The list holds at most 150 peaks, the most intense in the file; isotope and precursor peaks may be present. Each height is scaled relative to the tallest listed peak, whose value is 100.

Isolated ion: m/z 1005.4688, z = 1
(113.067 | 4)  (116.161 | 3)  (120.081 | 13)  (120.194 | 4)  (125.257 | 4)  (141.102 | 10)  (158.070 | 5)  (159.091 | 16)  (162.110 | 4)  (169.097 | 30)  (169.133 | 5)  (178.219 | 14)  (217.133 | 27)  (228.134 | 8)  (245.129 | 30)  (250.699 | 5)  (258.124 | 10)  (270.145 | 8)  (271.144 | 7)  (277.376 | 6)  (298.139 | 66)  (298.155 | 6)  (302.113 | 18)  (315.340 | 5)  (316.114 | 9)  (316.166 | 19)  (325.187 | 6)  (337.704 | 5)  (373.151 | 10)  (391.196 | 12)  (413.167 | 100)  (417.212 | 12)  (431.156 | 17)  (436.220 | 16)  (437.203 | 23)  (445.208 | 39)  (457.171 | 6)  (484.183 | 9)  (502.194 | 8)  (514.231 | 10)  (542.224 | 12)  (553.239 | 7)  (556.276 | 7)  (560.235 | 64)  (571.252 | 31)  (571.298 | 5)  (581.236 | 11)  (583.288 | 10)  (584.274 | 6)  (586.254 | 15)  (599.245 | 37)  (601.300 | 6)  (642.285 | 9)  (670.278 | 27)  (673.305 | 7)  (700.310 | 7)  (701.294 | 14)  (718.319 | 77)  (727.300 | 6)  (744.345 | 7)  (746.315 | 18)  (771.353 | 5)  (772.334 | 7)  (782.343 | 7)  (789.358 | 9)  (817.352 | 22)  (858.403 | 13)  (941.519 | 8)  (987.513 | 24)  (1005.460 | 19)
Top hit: FPAEDWAGL
Estimated probability: 0.99
Could also be: none found
Formula: C48H64N10O14 | Monoisotopic mass: 1004.4603 Da | Precursor error: +1.2 ppm | Bond coverage: 7 of 8 | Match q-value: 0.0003 | Source protein: 26S proteasome complex subunit SEM1 (SEM1, P60896) | Protein positions: 22-30 | Organism: Homo sapiens | Observed mass: 1004.462 Da
Peak labels: 120.08 -> imm F; 159.09 -> imm W; 217.13 -> a2; 245.13 -> b2; 298.14 -> int. PAE; 316.11 -> int. AED; 316.17 -> b3; 373.15 -> int. DWA; 413.17 -> int. PAED; 417.21 -> a4; 431.16 -> int. EDW; 445.21 -> b4; 502.19 -> int. AEDW; 542.22 -> b5-H2O; 560.24 -> b5; 599.25 -> int. PAEDW; 718.32 -> a6; 746.32 -> b6; 789.36 -> a7; 817.35 -> b7; 858.40 -> y8

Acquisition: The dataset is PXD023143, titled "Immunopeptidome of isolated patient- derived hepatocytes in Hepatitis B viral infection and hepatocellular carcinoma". The sample originates from Homo sapiens. Experimental condition: extract: HLA-I bound peptides (immunoprecipitation). Proteolytic digestion was not part of the sample preparation. Tandem mass spectra were obtained on Orbitrap Fusion Lumos by means of HCD fragmentation.